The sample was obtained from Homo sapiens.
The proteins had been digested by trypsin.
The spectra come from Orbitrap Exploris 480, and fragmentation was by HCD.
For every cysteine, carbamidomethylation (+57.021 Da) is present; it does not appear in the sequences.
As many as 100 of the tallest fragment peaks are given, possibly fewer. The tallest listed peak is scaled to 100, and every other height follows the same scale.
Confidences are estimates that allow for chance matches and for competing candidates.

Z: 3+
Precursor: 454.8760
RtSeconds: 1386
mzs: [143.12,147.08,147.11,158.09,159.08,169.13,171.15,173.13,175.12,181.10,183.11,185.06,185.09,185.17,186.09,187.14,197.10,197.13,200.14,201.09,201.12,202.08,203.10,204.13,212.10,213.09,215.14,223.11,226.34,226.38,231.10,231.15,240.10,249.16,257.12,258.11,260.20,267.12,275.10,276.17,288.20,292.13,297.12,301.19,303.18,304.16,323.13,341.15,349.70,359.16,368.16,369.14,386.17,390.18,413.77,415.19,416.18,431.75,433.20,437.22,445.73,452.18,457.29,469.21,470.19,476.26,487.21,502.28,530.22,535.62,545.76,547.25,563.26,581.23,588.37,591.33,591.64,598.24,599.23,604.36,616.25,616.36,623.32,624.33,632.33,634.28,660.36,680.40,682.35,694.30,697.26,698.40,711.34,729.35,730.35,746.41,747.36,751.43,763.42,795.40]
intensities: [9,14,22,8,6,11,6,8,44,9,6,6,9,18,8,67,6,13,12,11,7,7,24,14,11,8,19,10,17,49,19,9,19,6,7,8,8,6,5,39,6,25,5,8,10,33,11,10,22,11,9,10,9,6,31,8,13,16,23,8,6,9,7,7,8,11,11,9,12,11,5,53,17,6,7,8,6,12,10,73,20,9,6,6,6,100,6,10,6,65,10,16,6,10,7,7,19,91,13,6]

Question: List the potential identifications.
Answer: TEQGAELSNEER, 99%

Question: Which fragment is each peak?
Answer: y5+ 634.28, y4+ 547.25, y1+ 175.12, y2+ 304.16, a2+ 203.10, y3+ 433.20, b2+ 231.10, GAE-H2O internal 240.10, y6+ 747.36, b4+ 416.18, y4-NH3+ 530.22, b6-H2O+ 598.24, b5+ 487.21, b3+ 359.16, b3-H2O+ 341.15, b6-NH3+ 599.23, EQGA internal 386.17, GAE internal 258.11, b2-H2O+ 213.09, y3-H2O+ 415.19, y1-NH3+ 158.09, b5-NH3+ 470.19, QGA internal 257.12, b5-H2O+ 469.21

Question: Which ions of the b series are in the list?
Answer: b2, b3, b4 and b5.

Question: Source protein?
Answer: 14-3-3 protein theta (YWHAQ, P27348), residues 30 to 41 (other genes whose proteins hold it: 1).